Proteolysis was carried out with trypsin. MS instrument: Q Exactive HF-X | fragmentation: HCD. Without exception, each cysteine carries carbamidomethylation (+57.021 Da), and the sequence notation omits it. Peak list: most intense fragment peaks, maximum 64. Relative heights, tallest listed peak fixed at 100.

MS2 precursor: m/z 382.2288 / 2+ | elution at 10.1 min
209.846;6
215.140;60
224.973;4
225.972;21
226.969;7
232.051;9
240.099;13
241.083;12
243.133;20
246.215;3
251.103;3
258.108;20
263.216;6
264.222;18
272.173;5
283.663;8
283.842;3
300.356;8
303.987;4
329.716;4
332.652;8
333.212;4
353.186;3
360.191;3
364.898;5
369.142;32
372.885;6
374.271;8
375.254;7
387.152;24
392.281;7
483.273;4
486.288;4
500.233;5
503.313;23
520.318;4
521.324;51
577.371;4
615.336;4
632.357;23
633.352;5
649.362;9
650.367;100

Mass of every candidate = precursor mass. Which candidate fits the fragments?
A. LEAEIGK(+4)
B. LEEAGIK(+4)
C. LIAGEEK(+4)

The peptide is LEEAGIK(+4) (B). The b and y ions that match come to 3 for A, 6 for B and 1 for C.

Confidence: 95%
Annotated peaks: y6 650.37; a2 215.14; y5 521.32; internal EEAG 387.15; y5-H2O 503.31; y6-H2O 632.36; internal EAG 258.11; b2 243.13; y2 264.22; internal EAG-H2O 240.10; y4-H2O 374.27; y4-NH3 375.25; y4 392.28; b5 500.23